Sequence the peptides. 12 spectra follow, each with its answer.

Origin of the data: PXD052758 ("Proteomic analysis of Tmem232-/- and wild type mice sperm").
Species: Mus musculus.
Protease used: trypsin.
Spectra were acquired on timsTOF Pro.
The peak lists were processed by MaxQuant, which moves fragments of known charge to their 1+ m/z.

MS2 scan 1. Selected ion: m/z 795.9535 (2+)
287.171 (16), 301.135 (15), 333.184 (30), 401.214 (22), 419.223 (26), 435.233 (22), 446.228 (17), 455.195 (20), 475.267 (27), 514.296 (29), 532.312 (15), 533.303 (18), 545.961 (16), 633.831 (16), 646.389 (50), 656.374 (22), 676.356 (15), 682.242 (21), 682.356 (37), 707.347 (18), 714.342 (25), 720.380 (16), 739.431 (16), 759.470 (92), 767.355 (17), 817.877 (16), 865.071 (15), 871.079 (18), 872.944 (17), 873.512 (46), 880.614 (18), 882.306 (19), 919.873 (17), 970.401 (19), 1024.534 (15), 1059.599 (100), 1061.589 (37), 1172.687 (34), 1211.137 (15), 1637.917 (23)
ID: FVTAIWNLLVTTGR, 99%
Source protein: Exportin-2 (Cse1l, Q9ERK4)
Protein positions: 293-306
Observed mass: 1589.892 Da
Interpreted peaks:
* 333.184 = y3 +TGR
* 533.303 = y5 +VT
* 646.389 = y6 +L
* 759.470 = y7 +L
* 873.512 = y8 +N
* 1059.599 = y9 +W
* 1172.687 = y10 +I
* 419.223 = b4
* 532.312 = b5 +I
* 401.214 = b4-H2O
* 514.296 = b5-H2O

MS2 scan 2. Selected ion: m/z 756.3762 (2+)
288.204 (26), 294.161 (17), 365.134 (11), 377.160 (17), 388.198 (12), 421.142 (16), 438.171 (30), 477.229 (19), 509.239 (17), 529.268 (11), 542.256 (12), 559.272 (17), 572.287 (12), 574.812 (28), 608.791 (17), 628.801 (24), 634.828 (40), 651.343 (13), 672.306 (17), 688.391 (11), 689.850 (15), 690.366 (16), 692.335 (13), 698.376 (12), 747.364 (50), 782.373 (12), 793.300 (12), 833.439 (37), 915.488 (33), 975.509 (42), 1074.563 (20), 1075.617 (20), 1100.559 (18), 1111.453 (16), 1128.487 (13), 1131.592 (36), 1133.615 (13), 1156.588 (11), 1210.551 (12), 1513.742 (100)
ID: DQHGVAASSLEELR, 90%
Source protein: DNA fragmentation factor subunit alpha (Dffa, O54786)
Protein positions: 30-43
Observed mass: 1510.738 Da
Interpreted peaks:
* 288.204 = y2 +LR
* 833.439 = y7
* 975.509 = y9 +AA
* 1074.563 = y10 +V
* 1131.592 = y11 +G
* 634.828 = y12²⁺ +H
* 438.171 = b4
* 529.268 = y4-NH3
* 689.850 = y13-H2O²⁺
* 421.142 = b4-NH3
* 747.364 = prec-H2O²⁺

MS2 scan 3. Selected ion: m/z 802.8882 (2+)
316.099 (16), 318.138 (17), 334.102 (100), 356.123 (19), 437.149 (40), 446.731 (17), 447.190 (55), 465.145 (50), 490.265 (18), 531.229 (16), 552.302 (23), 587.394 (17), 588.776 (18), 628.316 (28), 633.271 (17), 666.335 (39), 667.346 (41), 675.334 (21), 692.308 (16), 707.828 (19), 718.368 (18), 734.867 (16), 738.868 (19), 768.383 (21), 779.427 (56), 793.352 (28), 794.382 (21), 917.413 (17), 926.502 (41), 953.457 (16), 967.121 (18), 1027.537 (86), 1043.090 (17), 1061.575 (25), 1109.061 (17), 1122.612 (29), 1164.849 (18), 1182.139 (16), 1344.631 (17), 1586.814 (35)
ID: MSDMITFINEYLK, 99%
Source protein: Dynein axonemal heavy chain 8 (Dnah8, Q91XQ0)
Protein positions: 1336-1348
Observed mass: 1603.762 Da
Interpreted peaks:
* 552.302 = y4
* 666.335 = y5 +N
* 779.427 = y6 +I
* 926.502 = y7 +F
* 1027.537 = y8 +T
* 334.102 = b3 +MSD
* 465.145 = b4 +M
* 1122.612 = y9-H2O
* 316.099 = b3-H2O
* 437.149 = a4
* 794.382 = prec-NH3²⁺
* 447.190 = SDMI internal

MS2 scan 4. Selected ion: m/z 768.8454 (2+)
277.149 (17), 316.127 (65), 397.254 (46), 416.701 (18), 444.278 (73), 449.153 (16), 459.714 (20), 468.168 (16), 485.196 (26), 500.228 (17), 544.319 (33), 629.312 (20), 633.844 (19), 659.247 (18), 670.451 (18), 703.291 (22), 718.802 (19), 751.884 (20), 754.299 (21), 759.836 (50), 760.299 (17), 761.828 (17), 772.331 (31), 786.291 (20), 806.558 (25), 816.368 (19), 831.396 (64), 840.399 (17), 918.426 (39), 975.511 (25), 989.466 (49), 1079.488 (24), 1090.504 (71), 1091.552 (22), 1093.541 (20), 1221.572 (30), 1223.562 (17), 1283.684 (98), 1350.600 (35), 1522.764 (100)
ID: WEMTASGDDFHIK, 99%
Source protein: Cation-transporting ATPase (Atp13a4, S4R234)
Protein positions: 559-571
Observed mass: 1535.676 Da
Interpreted peaks:
* 397.254 = y3 +HIK
* 544.319 = y4 +F
* 831.396 = y7 +GDD
* 918.426 = y8 +S
* 459.714 = y8²⁺
* 989.466 = y9 +A
* 1090.504 = y10 +T
* 1221.572 = y11 +M
* 1350.600 = y12 +E
* 316.127 = b2 +WE
* 759.836 = prec-H2O²⁺

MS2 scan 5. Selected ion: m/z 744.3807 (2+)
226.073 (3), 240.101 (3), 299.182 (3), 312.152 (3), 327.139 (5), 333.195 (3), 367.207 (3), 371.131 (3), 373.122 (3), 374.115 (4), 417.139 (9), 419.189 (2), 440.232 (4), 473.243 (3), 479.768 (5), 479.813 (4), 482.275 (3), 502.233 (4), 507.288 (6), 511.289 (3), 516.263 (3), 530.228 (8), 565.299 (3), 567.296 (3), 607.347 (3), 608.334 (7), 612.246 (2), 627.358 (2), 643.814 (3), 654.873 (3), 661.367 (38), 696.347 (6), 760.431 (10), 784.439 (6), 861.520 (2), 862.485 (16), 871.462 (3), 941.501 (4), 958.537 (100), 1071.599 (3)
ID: [+42.0106]-MENIPTVGLGTWK, 90%
Observed mass: 1486.747 Da
Interpreted peaks:
* 333.195 = y2 +WK
* 661.367 = y6
* 760.431 = y7 +V
* 958.537 = y9 +PT
* 479.768 = y9²⁺
* 1071.599 = y10 +I
* 417.139 = b3 +[+42.0106]-MEN
* 530.228 = b4 +I
* 473.243 = y4-H2O
* 941.501 = y9-NH3
* 502.233 = a4

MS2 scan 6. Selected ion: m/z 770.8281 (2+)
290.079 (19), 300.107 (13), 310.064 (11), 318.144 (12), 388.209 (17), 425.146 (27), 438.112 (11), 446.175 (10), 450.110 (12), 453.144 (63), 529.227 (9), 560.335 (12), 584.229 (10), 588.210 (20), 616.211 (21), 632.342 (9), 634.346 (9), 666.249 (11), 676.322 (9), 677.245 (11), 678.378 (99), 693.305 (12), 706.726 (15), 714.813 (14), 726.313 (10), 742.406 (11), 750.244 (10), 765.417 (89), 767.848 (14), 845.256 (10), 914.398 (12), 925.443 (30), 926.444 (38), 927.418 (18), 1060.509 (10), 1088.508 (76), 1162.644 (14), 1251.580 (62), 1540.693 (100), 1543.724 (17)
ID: C[+57.0215]EYYC[+57.0215]SPGYTLK, 90%
Source protein: Sushi-repeat-containing protein SRPX (Srpx, Q9R0M3)
Protein positions: 143-154
Observed mass: 1539.642 Da
Interpreted peaks:
* 678.378 = y6
* 765.417 = y7 +S
* 925.443 = y8 +C[+57.0215]
* 1088.508 = y9 +Y
* 1251.580 = y10 +Y
* 290.079 = b2 +C[+57.0215]E
* 453.144 = b3 +Y
* 616.211 = b4 +Y
* 845.256 = b6-H2O
* 425.146 = a3
* 588.210 = a4
* 318.144 = PGY internal

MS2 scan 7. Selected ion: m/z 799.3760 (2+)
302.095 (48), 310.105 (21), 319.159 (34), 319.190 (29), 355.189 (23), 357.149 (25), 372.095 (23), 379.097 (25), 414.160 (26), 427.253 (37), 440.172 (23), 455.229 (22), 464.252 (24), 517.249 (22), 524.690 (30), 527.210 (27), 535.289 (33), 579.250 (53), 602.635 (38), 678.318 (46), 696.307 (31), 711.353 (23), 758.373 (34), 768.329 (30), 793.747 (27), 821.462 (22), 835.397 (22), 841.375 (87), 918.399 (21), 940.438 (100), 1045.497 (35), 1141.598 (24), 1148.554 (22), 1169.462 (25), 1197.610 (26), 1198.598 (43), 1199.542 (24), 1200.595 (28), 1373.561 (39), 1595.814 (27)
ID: EGDVGSLVYVMEDGK, 90%
Source protein: cGMP-dependent protein kinase 1 (Prkg1, P0C605)
Protein positions: 133-147
Observed mass: 1596.737 Da
Interpreted peaks:
* 319.159 = y3 +DGK
* 579.250 = y5 +ME
* 678.318 = y6 +V
* 841.375 = y7 +Y
* 940.438 = y8 +V
* 302.095 = b3 +EGD
* 440.172 = b5-H2O
* 527.210 = b6-H2O

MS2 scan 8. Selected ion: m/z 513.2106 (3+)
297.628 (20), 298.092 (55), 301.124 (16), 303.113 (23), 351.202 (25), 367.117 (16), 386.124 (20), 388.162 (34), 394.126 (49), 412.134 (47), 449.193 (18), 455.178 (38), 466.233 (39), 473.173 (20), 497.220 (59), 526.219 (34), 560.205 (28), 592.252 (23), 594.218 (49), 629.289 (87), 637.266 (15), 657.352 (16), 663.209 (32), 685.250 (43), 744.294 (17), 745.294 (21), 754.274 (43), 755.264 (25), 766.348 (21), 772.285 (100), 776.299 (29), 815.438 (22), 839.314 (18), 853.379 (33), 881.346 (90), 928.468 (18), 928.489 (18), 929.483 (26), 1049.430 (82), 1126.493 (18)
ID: HC[+57.0215]NLC[+57.0215]SHYDGFK, 90%
Source protein: Prostate and testis expressed protein 13 (Pate13, D3YWX3)
Protein positions: 29-40
Observed mass: 1536.610 Da
Interpreted peaks:
* 351.202 = y3 +GFK
* 466.233 = y4 +D
* 629.289 = y5 +Y
* 766.348 = y6 +H
* 853.379 = y7 +S
* 1126.493 = y9 +LC[+57.0215]
* 298.092 = b2 +HC[+57.0215]
* 412.134 = b3 +N
* 685.250 = b5 +LC[+57.0215]
* 772.285 = b6 +S
* 455.178 = b7²⁺ +H
* 594.218 = b9²⁺ +YD
* 394.126 = b3-H2O
* 754.274 = b6-H2O
* 755.264 = b6-NH3
* 388.162 = C[+57.0215]NL internal
* 473.173 = HYDG internal

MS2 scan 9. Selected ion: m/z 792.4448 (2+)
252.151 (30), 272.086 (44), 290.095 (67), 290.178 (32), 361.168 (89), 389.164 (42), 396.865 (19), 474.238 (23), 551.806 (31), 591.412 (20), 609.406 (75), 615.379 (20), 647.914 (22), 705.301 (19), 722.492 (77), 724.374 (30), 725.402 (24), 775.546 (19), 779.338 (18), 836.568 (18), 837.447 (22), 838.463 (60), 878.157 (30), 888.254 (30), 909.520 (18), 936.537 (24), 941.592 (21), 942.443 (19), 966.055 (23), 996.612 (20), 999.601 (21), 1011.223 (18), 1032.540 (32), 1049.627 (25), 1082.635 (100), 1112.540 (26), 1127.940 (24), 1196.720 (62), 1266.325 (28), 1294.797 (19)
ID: SSDVLSC[+57.0215]ILHLLVK, 90%
Source protein: Cullin-7 (Cul7, Q8VE73)
Protein positions: 1609-1622
Observed mass: 1582.875 Da
Interpreted peaks:
* 609.406 = y5
* 722.492 = y6 +L
* 1082.635 = y9 +SC[+57.0215]I
* 1294.797 = y11 +VL
* 290.095 = b3 +SSD
* 389.164 = b4 +V
* 1112.540 = b10
* 272.086 = b3-H2O
* 361.168 = a4
* 474.238 = LSC[+57.0215]I internal

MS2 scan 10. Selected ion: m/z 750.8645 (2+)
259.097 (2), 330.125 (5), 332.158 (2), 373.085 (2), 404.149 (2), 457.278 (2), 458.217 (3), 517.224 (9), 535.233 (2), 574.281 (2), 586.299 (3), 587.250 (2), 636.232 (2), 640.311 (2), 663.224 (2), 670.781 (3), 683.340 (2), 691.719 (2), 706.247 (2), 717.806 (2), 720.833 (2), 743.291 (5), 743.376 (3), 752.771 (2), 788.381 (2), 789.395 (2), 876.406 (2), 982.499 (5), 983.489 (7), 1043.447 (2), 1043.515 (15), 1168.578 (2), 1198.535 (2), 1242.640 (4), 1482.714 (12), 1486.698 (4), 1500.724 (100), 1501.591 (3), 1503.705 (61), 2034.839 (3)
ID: EEAKPASPSSVQDR, 90%
Source protein: Transport and Golgi organization protein 1 homolog (Mia3, Q8BI84)
Protein positions: 1909-1922
Observed mass: 1499.714 Da
Interpreted peaks:
* 788.381 = y7
* 1043.515 = y10 +PAS
* 586.299 = y11²⁺ +K
* 1242.640 = y12 +A
* 259.097 = b2 +EE
* 330.125 = b3 +A
* 458.217 = b4 +K

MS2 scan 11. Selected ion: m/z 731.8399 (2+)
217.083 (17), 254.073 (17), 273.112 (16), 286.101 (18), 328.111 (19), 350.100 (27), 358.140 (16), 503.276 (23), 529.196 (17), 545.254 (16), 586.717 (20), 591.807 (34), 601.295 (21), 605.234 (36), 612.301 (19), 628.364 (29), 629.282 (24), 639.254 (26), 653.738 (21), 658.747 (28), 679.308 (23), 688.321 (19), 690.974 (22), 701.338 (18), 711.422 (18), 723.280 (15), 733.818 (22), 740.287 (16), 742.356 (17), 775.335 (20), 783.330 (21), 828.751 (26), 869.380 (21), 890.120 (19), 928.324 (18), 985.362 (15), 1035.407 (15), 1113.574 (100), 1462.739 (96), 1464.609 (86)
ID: DM[+15.9949]SPSAETEAPLAK, 90%
Source protein: Microtubule-associated protein 4 (Map4, P27546)
Protein positions: 515-528
Observed mass: 1461.665 Da
Interpreted peaks:
* 628.364 = y6
* 1113.574 = y11
* 350.100 = b3 +DM[+15.9949]S
* 591.807 = y12-H2O²⁺
* 286.101 = b3-CH4SO

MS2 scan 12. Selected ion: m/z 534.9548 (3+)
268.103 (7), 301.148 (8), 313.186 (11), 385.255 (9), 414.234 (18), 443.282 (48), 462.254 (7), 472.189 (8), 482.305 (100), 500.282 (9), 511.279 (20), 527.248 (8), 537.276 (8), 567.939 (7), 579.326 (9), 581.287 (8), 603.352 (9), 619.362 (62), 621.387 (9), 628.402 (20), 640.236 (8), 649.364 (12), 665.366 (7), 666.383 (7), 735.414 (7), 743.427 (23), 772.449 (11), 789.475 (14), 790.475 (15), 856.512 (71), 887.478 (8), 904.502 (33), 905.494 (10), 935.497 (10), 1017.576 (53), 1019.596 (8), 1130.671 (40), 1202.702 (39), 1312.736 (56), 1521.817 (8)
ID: DSAQALLDGLHPLPR, 99%
Source protein: Dynein axonemal heavy chain 17 (Dnah17, Q69Z23)
Protein positions: 208-222
Observed mass: 1601.843 Da
Interpreted peaks:
* 385.255 = y3 +LPR
* 482.305 = y4 +P
* 619.362 = y5 +H
* 789.475 = y7 +GL
* 904.502 = y8 +D
* 1017.576 = y9 +L
* 1130.671 = y10 +L
* 772.449 = y7-NH3
* 887.478 = y8-NH3
* 500.282 = y9-H2O²⁺
* 1312.736 = y12-NH3
* 735.414 = y14-H2O²⁺
* 313.186 = QAL internal